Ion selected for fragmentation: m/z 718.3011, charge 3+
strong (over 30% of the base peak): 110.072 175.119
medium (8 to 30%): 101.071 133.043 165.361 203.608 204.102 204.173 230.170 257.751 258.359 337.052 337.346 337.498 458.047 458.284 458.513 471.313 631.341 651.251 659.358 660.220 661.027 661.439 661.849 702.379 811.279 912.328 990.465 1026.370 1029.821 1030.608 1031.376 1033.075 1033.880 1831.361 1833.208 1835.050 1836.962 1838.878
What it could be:
1) (tmt)-LQC(cam)AC(cam)QHNTC(cam)GGSC(cam)DR: 99%
PTMs: a TMT 6/10/11-plex tag on the N-terminus, carbamidomethylation on C3, carbamidomethylation on C5, carbamidomethylation on C10 and carbamidomethylation on C14
Error: -2.5 ppm
Bonds covered: 9 of 15
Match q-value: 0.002
Protein: Laminin subunit alpha-5 (Lama5, Q61001)
Position in protein: 325-340
Observed mass: 2151.881 Da
Peak labels:
ion	m/z
Q immonium	101.071
H immonium	110.072
C(cam) immonium	133.043
y1	175.119
tag ion	230.170
b2	471.313
b3	631.341
y6	651.251
b4	702.379
y7	811.279
y8	912.328
b6	990.465
y9	1026.370

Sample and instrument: This sample is of Mus musculus origin. Recorded for this sample: material: primary lung fibroblasts; tmt channels: control, hypoosmotic, hyperosmotic, low temperature, high temperature (duplicates) mixed in one run. The digesting enzyme was trypsin. Fragmentation by HCD; spectra measured on Q Exactive.